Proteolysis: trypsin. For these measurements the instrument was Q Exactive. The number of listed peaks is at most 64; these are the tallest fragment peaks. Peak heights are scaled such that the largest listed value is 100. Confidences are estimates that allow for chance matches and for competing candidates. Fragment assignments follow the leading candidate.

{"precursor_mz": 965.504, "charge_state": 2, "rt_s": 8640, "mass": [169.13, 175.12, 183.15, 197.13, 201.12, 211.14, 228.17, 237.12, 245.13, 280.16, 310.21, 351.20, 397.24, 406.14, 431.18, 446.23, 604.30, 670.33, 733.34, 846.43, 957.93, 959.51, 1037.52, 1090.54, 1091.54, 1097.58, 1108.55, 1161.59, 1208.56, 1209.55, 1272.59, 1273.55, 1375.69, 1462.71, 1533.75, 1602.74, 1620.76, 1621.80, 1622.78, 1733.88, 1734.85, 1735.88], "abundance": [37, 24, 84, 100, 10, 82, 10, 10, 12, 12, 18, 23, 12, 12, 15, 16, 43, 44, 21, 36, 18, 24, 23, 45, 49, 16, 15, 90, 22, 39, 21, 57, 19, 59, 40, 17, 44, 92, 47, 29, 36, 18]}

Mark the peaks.
169.13 a2, 175.12 y1, 183.15 internal-PI-CO, 197.13 b2, 201.12 internal-IS, 211.14 internal-PI, 310.21 b3, 397.24 b4, 446.23 y4, 670.33 b7, 1090.54 y10, 1091.54 y10 isotope, 1097.58 y11-CH4SO, 1161.59 y11, 1375.69 y13, 1462.71 y14, 1533.75 y15, 1602.74 y16-H2O, 1620.76 y16, 1733.88 y17

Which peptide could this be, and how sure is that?
VPISASDVAM(ox)LLEAAGVDR
ID confidence: almost certain, 99%

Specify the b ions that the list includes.
b2, b3, b4 and b7.

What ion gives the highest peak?
The peak at m/z 197.13 comes from b2, that is, the first 2 residues (VP), charge 1+.

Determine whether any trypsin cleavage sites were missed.
Count: 0.